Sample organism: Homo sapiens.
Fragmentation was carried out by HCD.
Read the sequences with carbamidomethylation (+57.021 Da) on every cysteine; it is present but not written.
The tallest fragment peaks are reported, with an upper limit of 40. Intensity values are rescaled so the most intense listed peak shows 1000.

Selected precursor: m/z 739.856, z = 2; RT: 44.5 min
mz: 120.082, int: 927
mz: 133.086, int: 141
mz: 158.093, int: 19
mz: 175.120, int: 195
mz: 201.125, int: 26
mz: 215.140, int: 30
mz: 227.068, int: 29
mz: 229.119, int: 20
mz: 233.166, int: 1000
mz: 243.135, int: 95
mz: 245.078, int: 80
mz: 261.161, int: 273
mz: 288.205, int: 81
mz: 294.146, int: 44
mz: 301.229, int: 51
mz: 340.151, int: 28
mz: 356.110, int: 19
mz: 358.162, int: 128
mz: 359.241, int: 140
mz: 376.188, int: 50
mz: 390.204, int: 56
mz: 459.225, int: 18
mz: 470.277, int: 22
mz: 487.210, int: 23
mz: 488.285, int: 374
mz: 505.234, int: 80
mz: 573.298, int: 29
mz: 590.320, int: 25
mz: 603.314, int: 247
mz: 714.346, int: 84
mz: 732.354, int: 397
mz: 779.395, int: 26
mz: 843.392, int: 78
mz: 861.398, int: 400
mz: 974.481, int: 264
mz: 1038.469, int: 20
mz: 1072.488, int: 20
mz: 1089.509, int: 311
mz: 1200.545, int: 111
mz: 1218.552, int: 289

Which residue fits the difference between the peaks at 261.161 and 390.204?
Spacing 129.043 -> glutamate (E), residue mass 129.043.

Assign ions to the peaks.
* 175.120 = y1
* 288.205 = y2
* 359.241 = y3
* 488.285 = y4
* 603.314 = y5
* 732.354 = y6
* 861.398 = y7
* 974.481 = y8
* 1089.509 = y9
* 1218.552 = y10
* 261.161 = b2
* 390.204 = b3
* 505.234 = b4
* 158.093 = y1-NH3
* 470.277 = y4-H2O
* 714.346 = y6-H2O
* 843.392 = y7-H2O
* 1072.488 = y9-NH3
* 1200.545 = y10-H2O
* 233.166 = a2
* 201.125 = int DL-CO
* 215.140 = int LE-CO
* 227.068 = int ED-H2O
* 229.119 = int DL
* 243.135 = int LE
* 245.078 = int ED
* 340.151 = int LED-H2O
* 358.162 = int LED
* 120.082 = F immonium

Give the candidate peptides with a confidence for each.
1. FLEDLEEDEAIR (0.99)

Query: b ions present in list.
b2, b3 and b4.

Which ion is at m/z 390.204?
The signal at m/z 390.204 corresponds to b3, namely the first 3 residues (FLE), charge 1+.